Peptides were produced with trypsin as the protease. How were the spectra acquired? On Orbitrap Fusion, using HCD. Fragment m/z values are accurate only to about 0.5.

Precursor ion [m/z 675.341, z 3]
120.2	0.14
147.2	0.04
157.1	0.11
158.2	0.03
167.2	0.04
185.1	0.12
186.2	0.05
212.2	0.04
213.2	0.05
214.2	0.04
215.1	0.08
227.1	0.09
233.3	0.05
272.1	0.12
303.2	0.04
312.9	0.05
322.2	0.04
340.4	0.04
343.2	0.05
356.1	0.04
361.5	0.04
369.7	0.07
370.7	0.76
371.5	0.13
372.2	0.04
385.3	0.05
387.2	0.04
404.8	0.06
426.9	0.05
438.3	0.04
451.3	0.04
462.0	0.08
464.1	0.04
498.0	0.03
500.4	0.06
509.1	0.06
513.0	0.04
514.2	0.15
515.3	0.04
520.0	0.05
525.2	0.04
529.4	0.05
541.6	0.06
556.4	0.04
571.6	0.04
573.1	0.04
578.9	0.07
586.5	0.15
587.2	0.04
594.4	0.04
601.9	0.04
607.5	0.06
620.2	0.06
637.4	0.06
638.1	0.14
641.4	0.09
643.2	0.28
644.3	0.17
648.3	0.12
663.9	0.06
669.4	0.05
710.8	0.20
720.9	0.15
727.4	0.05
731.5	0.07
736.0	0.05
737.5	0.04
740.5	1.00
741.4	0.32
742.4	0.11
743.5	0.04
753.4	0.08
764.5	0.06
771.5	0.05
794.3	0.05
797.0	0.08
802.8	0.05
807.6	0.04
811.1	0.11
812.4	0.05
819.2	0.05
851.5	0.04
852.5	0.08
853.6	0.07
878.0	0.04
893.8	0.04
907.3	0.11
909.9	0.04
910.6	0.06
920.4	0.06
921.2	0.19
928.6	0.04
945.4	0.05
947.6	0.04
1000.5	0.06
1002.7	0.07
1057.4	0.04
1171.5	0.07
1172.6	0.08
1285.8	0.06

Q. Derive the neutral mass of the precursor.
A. 2023.001 Da, the result of (m/z minus 1.00728) times 3.

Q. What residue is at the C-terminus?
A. Residue: arginine (R).

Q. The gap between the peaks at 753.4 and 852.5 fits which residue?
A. Taking the difference yields 99.1, in agreement with valine (V), residue mass 99.1.

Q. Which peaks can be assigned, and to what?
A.
272.1 → y2 +PR
385.3 → y3 +L
514.2 → y4 +E
740.5 → y6 +PE
370.7 → y6^2+
910.6 → y8 +GL
1172.6 → y10 +FD
213.2 → b2 +DP
753.4 → b7
852.5 → b8 +V
1171.5 → b11 +FDG
586.5 → b11^2+
157.1 → y1-H2O
185.1 → a2
643.2 → y5 or b12^2+
120.2 → immonium F
515.3 → y4 13C
741.4 → y6 13C

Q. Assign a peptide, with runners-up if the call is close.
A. DPEGRPTVFDGLPEELPR (prob. 0.99)

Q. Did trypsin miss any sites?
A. None were missed.

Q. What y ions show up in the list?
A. y2, y3, y4, y6, y8 and y10.